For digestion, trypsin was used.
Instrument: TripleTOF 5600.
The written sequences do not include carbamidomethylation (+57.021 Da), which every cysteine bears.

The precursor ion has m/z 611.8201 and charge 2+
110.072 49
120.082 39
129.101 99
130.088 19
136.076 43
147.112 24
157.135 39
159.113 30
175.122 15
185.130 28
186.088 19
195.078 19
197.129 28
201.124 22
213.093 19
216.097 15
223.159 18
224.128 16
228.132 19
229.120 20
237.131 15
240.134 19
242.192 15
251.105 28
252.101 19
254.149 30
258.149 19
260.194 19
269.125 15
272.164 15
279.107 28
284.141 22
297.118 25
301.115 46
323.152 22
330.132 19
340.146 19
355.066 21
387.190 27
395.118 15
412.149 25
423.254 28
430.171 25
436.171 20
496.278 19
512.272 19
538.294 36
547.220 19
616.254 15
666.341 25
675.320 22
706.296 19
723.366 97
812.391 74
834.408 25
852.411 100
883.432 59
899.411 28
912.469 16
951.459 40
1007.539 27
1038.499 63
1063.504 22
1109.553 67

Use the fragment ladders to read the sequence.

Since the precursor at m/z 611.8201 has charge 2+, its neutral mass is 1221.626 Da.

y series, C-terminal residue first, counted from water plus a proton (19.018):
y1 147.112: +128.094 = K
y2 260.194: +113.082 = L/I
y3 423.254: +163.060 = Y
y4 538.294: +115.040 = D
y5 666.341: +128.047 = Q
y6 723.366: +57.025 = G
y7 852.411: +129.045 = E
y8 951.459: +99.048 = V
y9 1038.499: +87.040 = S
y10 1109.553: +71.054 = A
Whole peptide (MH+) minus the last y ion: 113.08 = L/I

The b-ion series, read from the N-terminus, with a start of 1.007 (one proton):
b2 185.130: +184.123 = maybe A + L/I; order not shown
b3 272.164: +87.034 = S

The peptide matched here is IASVEGQDYLK; its mass is calculated as 1221.624 Da. Note that the steps do not separate L from I.

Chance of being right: 0.99
Marked peaks:
mz,ion
852.411,y(7)
129.101,y(1)-H2O
723.366,y(6)
1109.553,y(10)
1038.499,y(9)
301.115,int(GQD)
136.076,imm Y
951.459,y(8)
157.135,a(2)
538.294,y(4)
254.149,b(3)-H2O
423.254,y(3)
185.130,b(2)
666.341,y(5)
834.408,y(7)-H2O
147.112,y(1)
130.088,y(1)-NH3
260.194,y(2)
272.164,b(3)